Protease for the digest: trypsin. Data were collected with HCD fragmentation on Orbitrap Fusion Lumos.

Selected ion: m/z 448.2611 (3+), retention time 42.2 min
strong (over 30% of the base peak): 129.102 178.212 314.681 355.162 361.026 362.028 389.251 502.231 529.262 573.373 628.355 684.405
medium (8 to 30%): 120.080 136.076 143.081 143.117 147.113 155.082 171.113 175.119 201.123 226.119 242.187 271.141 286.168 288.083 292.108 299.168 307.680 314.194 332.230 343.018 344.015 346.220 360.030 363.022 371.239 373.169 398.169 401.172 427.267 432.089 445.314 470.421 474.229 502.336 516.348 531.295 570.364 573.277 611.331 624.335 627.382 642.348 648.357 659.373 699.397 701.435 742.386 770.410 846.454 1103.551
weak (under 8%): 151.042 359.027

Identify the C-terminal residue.
K, that is, lysine.

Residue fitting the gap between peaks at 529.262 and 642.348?
A difference of 113.086 is observed; it matches leucine or isoleucine (L/I), residue mass 113.084.

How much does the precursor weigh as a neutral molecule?
Mass (neutral) 1341.761 Da, computed as (m/z − 1.00728) × 3.

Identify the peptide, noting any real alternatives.
LKGDDLQAIK[+114.0429]K, confident

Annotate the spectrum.
129.102 y1-H2O, 147.113 y1, 242.187 b2, 288.083 internal GDD, 371.239 y2-H2O, 389.251 y2, 427.267 internal AIK[+114.0429], 502.336 y3, 529.262 b5, 573.373 y4, 624.335 b6-H2O, 642.348 b6, 684.405 y5-NH3, 701.435 y5, 770.410 b7

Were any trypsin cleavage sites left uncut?
1 missed, following K2.

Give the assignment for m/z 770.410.
The annotation at m/z 770.410 is b7, which stands for the first 7 residues (LKGDDLQ), charge 1+.